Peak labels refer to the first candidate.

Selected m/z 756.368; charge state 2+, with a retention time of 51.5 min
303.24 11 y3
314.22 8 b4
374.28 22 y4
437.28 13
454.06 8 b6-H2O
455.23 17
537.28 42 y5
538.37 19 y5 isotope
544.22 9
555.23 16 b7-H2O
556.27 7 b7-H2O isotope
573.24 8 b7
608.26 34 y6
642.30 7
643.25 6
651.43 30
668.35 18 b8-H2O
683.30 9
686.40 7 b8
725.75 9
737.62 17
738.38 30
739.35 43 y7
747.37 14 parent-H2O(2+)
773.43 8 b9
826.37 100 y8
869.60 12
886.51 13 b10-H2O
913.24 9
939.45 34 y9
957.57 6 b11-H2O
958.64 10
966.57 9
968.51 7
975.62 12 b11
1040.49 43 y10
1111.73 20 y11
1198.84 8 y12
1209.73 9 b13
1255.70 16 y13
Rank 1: [Carbamidomethyl]-AGAGSATLSMAYAGAR
Confidence in the match: 65%
Other candidates: n/a
Precursor neutral mass: 1510.721 Da

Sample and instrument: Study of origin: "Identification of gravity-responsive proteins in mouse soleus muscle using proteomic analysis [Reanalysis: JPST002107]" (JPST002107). Organism of origin: Mus musculus. Protease used: trypsin. Instrument and fragmentation method: LTQ Orbitrap Elite, CID. Fragments were measured at unit resolution, so match them within 0.5 m/z.